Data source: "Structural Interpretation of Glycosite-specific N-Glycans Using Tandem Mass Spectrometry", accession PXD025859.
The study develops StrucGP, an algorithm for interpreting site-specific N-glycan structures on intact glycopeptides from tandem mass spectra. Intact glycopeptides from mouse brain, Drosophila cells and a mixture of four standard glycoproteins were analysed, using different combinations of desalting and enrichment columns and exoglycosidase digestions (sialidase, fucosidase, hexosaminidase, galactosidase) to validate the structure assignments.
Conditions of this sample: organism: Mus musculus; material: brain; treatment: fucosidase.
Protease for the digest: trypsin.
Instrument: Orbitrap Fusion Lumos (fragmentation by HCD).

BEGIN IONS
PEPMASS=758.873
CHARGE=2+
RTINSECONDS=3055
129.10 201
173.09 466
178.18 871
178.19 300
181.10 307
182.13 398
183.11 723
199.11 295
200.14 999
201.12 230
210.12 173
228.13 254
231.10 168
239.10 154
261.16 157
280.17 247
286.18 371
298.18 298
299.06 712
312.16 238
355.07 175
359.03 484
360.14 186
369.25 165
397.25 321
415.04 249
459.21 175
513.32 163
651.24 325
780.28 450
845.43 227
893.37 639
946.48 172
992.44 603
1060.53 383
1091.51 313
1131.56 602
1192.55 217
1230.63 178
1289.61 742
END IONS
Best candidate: QVPTVVIEC(cam)DDNK
How sure: confident, 99%
Modified residues: carbamidomethylation on C9
Formula: C63H105N17O24S
Explained intensity: 41%
Measured neutral mass: 1515.731 Da
Residues the ladder does not order: Q1-V2, C9-D11, N12-K13
What each peak is: y1-H2O 129.10 | a2 200.14 | b2-H2O 210.12 | b2 228.13 | y2 261.16 | internal VPT-H2O 280.17 | internal VPT 298.18 | internal VPTV 397.25 | y5 651.24 | y6 780.28 | y7 893.37 | y8 992.44 | y9 1091.51 | y10 1192.55 | y11 1289.61